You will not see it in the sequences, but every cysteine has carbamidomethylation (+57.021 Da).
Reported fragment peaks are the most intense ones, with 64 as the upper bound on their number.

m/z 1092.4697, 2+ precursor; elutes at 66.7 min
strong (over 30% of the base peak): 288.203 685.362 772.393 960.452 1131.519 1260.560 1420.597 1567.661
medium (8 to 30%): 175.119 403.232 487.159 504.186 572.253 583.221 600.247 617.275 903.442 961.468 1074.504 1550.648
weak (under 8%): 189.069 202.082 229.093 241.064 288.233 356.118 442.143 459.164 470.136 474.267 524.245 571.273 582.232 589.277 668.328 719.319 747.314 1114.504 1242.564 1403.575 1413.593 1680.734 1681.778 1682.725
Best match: MGSNNIFCEGNGMSPNADLR, probability 99%
Formula: C87H138N28O32S3; Bonds covered: 15 of 19; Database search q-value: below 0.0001; Source protein: NADH dehydrogenase [ubiquinone] iron-sulfur protein 1, mitochondrial (LOC101263481, A0A3Q7JJ90); Location: 398-417
Identified fragments: y1+ (175.119); y2+ (288.203); y3+ (403.232); y4+ (474.267); y6+ (685.362); y7+ (772.393); y8+ (903.442); y9+ (960.452); y10+ (1074.504); y11+ (1131.519); y12+ (1260.560); y13+ (1420.597); y14+ (1567.661); y15+ (1680.734); b2+ (189.069); b5+ (504.186); b6+ (617.275); y6-NH3+ (668.328); y11-NH3+ (1114.504); y12-H2O+ (1242.564); y13-NH3+ (1403.575); y14-NH3+ (1550.648); b5-NH3+ (487.159); b6-NH3+ (600.247); b7-NH3+ (747.314); a6+ (589.277); internal SN (202.082); internal NN (229.093)

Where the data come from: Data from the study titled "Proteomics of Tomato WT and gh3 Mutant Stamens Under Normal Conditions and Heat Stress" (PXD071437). Origin (species): Solanum lycopersicum. Conditions of this sample: strain: Micro-Tom; material: stamens from 10 mm floral buds. Enzyme: trypsin. MS/MS acquired on Q Exactive.